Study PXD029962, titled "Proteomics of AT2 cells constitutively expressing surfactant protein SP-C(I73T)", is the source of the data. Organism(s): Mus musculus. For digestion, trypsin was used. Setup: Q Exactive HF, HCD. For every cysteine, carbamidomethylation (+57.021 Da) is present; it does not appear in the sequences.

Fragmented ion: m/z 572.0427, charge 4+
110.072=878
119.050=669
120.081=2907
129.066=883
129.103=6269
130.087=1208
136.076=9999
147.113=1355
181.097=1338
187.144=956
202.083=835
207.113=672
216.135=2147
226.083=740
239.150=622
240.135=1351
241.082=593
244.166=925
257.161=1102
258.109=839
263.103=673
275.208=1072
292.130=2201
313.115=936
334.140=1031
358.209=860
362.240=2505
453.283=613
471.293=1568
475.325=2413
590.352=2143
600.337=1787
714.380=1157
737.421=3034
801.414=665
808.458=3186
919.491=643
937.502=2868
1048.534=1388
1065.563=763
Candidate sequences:
- KQTIENSQGAYQEAFDISKK (prob. 99%)
Modified residues: none
Share of listed intensity explained: 89%
Bond coverage: 15 of 19
Protein match: 14-3-3 protein theta (Ywhaq, P68254)
Protein positions: 139-158
Organism: Mus musculus
Order not shown by the fragments: K1-Q2, Q8-Y11
Peak assignments:
110.072=878 (unknown)
119.050=669 (unknown)
120.081=2907 (immonium F)
129.066=883 (internal GA)
129.103=6269 (y1-H2O)
130.087=1208 (y1-NH3)
136.076=9999 (immonium Y)
147.113=1355 (y1)
181.097=1338 (unknown)
187.144=956 (unknown)
202.083=835 (internal NS)
207.113=672 (unknown)
216.135=2147 (internal SK)
226.083=740 (unknown)
239.150=622 (b2-H2O)
240.135=1351 (b2-NH3)
241.082=593 (unknown)
244.166=925 (unknown)
257.161=1102 (b2)
258.109=839 (internal QE)
263.103=673 (internal FD)
275.208=1072 (y2)
292.130=2201 (internal YQ)
313.115=936 (unknown)
334.140=1031 (internal AFD)
358.209=860 (b3)
362.240=2505 (y3)
453.283=613 (b4-H2O)
471.293=1568 (b4)
475.325=2413 (y4)
590.352=2143 (y5)
600.337=1787 (b5)
714.380=1157 (b6)
737.421=3034 (y6)
801.414=665 (b7)
808.458=3186 (y7)
919.491=643 (y8-H2O)
937.502=2868 (y8)
1048.534=1388 (y9-NH3)
1065.563=763 (y9)